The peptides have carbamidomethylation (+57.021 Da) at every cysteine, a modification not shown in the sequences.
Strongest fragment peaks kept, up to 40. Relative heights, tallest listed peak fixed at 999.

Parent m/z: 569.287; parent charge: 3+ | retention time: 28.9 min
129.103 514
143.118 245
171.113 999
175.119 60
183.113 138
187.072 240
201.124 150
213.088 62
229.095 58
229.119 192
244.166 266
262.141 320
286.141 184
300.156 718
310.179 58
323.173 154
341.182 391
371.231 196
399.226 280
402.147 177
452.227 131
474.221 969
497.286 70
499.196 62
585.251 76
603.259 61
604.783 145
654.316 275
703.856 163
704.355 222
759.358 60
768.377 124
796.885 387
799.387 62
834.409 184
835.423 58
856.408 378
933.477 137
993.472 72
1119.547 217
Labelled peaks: 262.14 = y2 +KD, 474.22 = y4 +PD, 603.26 = y5 +E, 799.39 = y7 +PV, 856.41 = y8 +G, 993.47 = y9 +H, 604.78 = y11 2+ +NT, 654.32 = y12 2+ +V, 703.86 = y13 2+ +V, 768.38 = y14 2+ +E, 796.89 = y15 2+ +G, 171.11 = b2 +LG, 300.16 = b3 +E, 399.23 = b4 +V, 585.25 = y5-H2O, 143.12 = a2, 371.23 = a4, 187.07 = internal GE, 201.12 = internal EV-CO, 213.09 = internal PD, 229.12 = internal EV, 286.14 = internal GEV, 341.18 = internal PDK, 452.23 = internal VNTH, 704.36 = y13 2+ isotope
Putative peptide: LGEVVNTHGPVEPDKD (confidence 0.99)
PTMs: none
Chemical formula: C73H116N20O27
Monoisotopic mass: 1704.8319 Da
Explained intensity: 76%
Cleavages seen: 11 of 15
Species: Homo sapiens

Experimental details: Organism(s): Homo sapiens. Peptide fragmentation: HCD.